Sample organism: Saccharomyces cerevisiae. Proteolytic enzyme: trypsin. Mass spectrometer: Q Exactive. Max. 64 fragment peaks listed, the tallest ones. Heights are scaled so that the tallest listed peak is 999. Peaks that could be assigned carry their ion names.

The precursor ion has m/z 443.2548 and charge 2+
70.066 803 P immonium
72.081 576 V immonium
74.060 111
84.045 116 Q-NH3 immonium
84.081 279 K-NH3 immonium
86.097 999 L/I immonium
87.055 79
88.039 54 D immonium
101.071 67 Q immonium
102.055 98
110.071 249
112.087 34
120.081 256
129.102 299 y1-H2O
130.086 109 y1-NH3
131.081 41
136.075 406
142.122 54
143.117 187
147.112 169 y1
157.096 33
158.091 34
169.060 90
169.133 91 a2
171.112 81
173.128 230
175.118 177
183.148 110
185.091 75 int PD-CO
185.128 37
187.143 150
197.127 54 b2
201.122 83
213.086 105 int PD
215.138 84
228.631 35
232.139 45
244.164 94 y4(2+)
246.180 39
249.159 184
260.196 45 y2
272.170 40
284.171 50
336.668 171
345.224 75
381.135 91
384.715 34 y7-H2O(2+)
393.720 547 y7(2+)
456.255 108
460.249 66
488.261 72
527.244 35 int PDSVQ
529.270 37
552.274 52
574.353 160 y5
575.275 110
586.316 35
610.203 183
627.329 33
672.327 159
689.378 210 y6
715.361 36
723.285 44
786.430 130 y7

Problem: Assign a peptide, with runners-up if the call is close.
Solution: VPDSVQLK
Confidence: 0.99

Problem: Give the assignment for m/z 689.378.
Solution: m/z 689.378 is assigned as y6, that is, the last 6 residues (DSVQLK), charge 1+.